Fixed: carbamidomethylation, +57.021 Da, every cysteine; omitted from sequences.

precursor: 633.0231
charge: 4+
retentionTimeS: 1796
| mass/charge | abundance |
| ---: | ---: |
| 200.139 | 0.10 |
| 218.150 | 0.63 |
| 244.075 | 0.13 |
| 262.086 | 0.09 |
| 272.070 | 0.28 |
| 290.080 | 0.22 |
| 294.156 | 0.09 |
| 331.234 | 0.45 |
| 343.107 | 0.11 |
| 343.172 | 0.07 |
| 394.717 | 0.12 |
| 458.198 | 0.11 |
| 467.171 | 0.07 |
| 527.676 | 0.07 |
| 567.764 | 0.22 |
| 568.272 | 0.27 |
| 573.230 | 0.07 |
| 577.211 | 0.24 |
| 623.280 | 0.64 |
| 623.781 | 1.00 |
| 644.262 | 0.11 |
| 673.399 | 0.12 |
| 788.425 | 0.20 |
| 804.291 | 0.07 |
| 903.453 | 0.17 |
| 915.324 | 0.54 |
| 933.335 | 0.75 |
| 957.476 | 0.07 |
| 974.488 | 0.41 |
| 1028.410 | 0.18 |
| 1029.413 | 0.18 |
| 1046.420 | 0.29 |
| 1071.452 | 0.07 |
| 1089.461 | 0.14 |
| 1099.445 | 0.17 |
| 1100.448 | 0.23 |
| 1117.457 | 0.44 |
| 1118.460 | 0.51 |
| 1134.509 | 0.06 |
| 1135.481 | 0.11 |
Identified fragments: [(218.150, "y2+"), (331.234, "y3+"), (673.399, "y6+"), (788.425, "y7+"), (394.717, "y7++"), (903.453, "y8+"), (974.488, "y9+"), (567.764, "y10++"), (577.211, "b9++"), (200.139, "y2-H2O+"), (623.280, "y11-H2O++"), (262.086, "int EC-CO"), (272.070, "int EC-H2O"), (290.080, "int EC"), (343.172, "int DRA"), (458.198, "int ADDR")]
Assignment: [Carbamyl]-HTECCHGDLLECADDRADLAK
Probability: 90%
Competing matches: none
PTMs: carbamylation on the N-terminus | Matched intensity: 42% | Taxon: Homo sapiens

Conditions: The sample originates from Homo sapiens. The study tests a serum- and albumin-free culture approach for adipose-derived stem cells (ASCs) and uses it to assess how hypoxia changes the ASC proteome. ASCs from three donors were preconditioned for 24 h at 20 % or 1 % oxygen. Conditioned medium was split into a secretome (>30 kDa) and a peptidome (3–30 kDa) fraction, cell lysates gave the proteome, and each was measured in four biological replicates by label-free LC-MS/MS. Recorded for this sample: strain: primary adipose-derived stem cells; medium: StemPro E8 serum- and albumin-free medium; time: 24 h preconditioning; method: nanoUPLC C18 reversed phase, Q Exactive Plus, positive mode, label-free. Fragmentation method: HCD.